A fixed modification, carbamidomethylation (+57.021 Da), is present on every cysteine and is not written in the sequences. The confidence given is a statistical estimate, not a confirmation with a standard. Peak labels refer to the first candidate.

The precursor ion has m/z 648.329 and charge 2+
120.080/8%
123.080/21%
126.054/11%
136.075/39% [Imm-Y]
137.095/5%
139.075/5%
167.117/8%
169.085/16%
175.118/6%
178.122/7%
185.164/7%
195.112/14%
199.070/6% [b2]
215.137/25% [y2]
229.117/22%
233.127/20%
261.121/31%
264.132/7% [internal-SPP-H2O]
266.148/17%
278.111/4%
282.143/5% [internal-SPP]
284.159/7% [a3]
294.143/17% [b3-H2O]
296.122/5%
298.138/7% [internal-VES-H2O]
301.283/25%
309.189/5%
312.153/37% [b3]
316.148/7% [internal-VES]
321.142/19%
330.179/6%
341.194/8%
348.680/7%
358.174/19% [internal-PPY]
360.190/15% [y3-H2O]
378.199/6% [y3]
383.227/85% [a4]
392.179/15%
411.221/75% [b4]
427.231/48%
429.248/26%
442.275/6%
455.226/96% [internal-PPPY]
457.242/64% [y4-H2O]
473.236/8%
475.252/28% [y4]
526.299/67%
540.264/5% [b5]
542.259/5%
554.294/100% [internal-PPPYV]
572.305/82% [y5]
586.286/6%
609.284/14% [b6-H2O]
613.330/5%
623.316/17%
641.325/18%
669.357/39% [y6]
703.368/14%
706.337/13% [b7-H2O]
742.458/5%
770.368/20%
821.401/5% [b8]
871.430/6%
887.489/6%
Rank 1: [-17.0265]-QSLVESPPPYVP
Match probability: 99%
Mods: cyclisation to pyroglutamate on the N-terminus; Formula: C61H90N12O19; Cleavages seen: 9 of 11; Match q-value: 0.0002; Organism: Saccharomyces cerevisiae; Residues whose order the peaks leave open: Q1-S2, V11-P12

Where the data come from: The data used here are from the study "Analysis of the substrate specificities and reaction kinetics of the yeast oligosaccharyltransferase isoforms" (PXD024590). Sample species: Saccharomyces cerevisiae. Conditions of this sample: strain: BY4742 derivative; material: purified oligosaccharyltransferase complex; genotype: OST3 complex only (ost6 deletion, OST3 overexpression, OST4-1D4 tag); extract: tryptic peptides, EndoH deglycosylated. The protein sample was treated with trypsin for digestion. These are HCD spectra acquired on Q Exactive.